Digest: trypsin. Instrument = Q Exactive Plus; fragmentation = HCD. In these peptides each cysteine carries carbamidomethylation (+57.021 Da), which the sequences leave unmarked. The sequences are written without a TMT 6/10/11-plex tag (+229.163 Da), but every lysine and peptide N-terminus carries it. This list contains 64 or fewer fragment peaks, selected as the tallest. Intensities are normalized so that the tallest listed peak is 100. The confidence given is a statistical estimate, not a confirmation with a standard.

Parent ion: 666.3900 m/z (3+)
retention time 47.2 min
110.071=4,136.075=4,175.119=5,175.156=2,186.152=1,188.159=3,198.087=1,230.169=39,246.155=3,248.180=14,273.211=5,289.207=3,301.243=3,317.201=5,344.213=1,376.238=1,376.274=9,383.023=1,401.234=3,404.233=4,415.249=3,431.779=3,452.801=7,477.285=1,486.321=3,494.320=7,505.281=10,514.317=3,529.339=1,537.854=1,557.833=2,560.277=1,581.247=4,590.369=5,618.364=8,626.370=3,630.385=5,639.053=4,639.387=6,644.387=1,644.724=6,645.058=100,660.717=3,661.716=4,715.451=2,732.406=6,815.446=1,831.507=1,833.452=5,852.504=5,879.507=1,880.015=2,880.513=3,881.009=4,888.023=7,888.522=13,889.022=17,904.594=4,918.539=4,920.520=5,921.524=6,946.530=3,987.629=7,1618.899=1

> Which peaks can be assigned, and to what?
376.274 (y1), 904.594 (y4), 452.801 (y4++), 317.201 (b1), 404.233 (b2), 505.281 (b3), 618.364 (b4), 732.406 (b5), 833.452 (b6), 946.530 (b7), 987.629 (y5-CH4SO), 815.446 (b6-H2O), 289.207 (a1), 376.238 (a2), 477.285 (a3), 590.369 (a4), 918.539 (a7), 645.058 (p-CH4SO+++), 660.717 (p-NH3+++), 230.169 (whole tag)

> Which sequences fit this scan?
SSTINTIM[Oxidation]GNKK 0.99

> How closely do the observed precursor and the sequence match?
Taking 666.3938 as the calculated m/z, the error equals -5.7 ppm.

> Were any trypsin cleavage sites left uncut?
It contains 1, located after K11.

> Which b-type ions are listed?
b1, b2, b3, b4, b5, b6 and b7.